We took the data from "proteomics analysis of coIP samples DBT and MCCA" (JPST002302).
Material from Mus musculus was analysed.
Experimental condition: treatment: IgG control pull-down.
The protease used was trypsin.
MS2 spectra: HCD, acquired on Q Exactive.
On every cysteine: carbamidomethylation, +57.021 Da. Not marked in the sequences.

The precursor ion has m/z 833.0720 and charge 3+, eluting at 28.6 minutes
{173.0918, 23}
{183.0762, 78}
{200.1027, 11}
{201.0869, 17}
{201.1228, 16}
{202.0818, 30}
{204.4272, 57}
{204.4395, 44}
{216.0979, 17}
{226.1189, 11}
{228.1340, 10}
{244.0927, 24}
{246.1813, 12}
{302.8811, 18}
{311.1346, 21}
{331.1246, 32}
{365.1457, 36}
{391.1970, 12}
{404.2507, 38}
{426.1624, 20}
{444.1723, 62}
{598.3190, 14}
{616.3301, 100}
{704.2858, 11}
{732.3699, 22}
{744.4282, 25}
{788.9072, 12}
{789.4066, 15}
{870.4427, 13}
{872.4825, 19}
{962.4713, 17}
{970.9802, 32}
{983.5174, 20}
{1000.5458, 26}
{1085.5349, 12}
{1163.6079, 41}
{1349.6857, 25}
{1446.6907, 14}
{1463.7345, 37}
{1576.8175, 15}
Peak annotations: 173.0918 = a2, 183.0762 = b2-H2O, 201.0869 = b2, 201.1228 = int IS, 202.0818 = int SN, 216.0979 = int SQ, 228.1340 = int LN, 244.0927 = int QD, 246.1813 = y2, 311.1346 = b3-H2O, 331.1246 = int SQD, 365.1457 = int SNY, 391.1970 = int NYL, 404.2507 = y4, 426.1624 = b4-H2O, 444.1723 = b4, 598.3190 = y6-H2O, 616.3301 = y6, 732.3699 = y12²⁺, 744.4282 = y7, 788.9072 = y13²⁺, 789.4066 = y13²⁺+i, 870.4427 = y14²⁺, 872.4825 = y8, 962.4713 = y16-NH3²⁺, 970.9802 = y16²⁺, 983.5174 = y9-NH3, 1000.5458 = y9, 1163.6079 = y10, 1349.6857 = y11, 1446.6907 = y12-NH3, 1463.7345 = y12, 1576.8175 = y13
Potential peptides:
- (ac)-ASQDISNYLNWYQQKPDGTVK, probability 0.90
Modifications: acetylation on the N-terminus; Elemental formula: C111H165N29O37; Share of listed intensity explained: 85%; Bonds covered: 14 of 20